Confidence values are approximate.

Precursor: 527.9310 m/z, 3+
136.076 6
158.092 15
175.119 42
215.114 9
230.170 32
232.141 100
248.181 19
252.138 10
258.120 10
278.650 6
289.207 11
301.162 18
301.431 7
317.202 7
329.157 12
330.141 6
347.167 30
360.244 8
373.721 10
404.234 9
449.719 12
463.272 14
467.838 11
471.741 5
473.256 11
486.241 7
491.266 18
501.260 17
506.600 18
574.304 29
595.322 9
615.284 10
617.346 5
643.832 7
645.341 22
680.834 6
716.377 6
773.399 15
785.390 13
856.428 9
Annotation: 158.092 = y1-NH3, 175.119 = y1, 215.114 = y2-NH3, 230.170 = tag ion, 232.141 = y2, 252.138 = y4(2+), 289.207 = a1, 317.202 = b1, 329.157 = y3-H2O, 330.141 = y3-NH3, 347.167 = y3, 404.234 = b2, 463.272 = a3, 473.256 = b3-H2O, 486.241 = y4-NH3, 491.266 = b3, 506.600 = precursor-CH4SO(3+), 574.304 = b4-CH4SO, 615.284 = y5-NH3, 645.341 = b5-CH4SO, 716.377 = b6-CH4SO, 773.399 = b7-CH4SO, 785.390 = y7-NH3, 856.428 = y8-NH3
First choice: (+229.16)-SSSM(+15.99)AAGLERN(+0.98)GR (secure)
Chemical formula: C59[13C]4H109N20[15N]O24S
Theoretical neutral mass: 1580.7780 Da
Share of listed intensity explained: 74%
Bond coverage: 7 of 12
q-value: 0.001
From protein: BAR/IMD domain-containing adapter protein 2 (Baiap2, Q8BKX1)
Residues: 365-377
Taxon: Mus musculus
Residues whose order the peaks leave open: M4-E9

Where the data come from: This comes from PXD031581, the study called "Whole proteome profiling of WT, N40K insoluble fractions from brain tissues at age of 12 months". The sample is from Mus musculus. The protease here was trypsin. Instrument: Q Exactive HF; fragmentation: HCD.